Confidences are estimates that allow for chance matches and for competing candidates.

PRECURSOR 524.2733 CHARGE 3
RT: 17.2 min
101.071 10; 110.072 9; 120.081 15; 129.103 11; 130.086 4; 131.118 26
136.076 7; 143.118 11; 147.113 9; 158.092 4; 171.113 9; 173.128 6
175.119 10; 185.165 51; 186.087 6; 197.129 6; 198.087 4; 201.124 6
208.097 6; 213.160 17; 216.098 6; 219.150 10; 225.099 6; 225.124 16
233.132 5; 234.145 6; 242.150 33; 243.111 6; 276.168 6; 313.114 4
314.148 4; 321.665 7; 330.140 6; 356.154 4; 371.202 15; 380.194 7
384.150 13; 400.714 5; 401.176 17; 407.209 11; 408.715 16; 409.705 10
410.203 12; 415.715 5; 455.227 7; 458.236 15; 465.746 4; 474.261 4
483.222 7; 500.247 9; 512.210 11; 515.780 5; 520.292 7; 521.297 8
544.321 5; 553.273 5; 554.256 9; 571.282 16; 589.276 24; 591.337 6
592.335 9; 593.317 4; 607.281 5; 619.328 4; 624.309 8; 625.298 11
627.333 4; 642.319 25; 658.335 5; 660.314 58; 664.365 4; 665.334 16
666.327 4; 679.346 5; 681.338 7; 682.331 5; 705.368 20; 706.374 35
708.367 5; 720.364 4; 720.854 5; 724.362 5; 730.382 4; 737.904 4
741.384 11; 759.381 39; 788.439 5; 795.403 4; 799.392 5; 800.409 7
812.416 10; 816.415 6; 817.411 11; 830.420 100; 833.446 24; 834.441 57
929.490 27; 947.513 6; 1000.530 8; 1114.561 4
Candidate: LQSGANAVAVAMSHSK
Estimated probability: 99%
Chemical formula: C65H111N21O22S
Monoisotopic mass: 1569.7933 Da
Precursor error: +3.0 ppm
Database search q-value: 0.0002
Source protein: Methyl-accepting chemotaxis protein (VC_A0923, Q9KL26)
Order taken from the database: L1-Q2, S3-A5
Fragment assignments:
101.07: immonium Q
110.07: immonium H
129.10: y1-18
130.09: y1-17
143.12: internal AV-28
147.11: y1
158.09: internal AN-28
171.11: internal AV
186.09: internal AN
198.09: internal QS-18
216.10: internal QS
225.10: internal SH
225.12: b2-17
234.15: y2
242.15: b2
243.11: internal GAN
314.15: internal GANA
330.14: internal SGAN
371.20: y3
380.19: y7^2+
415.72: y8^2+
458.24: y4
553.27: b6-18
554.26: b6-17
571.28: b6
589.28: y5
624.31: b7-18
625.30: b7-17
642.32: b7
660.31: y6
665.33: y14^2+
720.36: y15-18^2+
720.85: y15-17^2+
724.36: b8-17
741.38: b8
759.38: y7
795.40: b9-17
812.42: b9
830.42: y8
929.49: y9
1000.53: y10
1114.56: y11

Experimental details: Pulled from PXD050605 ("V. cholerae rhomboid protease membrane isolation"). Organism: Vibrio cholerae O1 biovar El Tor str. N16961. Sample details: strain: N16961; material: membrane fraction; fraction: gel band 10. The protein sample was treated with trypsin for digestion. Analysis was carried out on Orbitrap Fusion Lumos.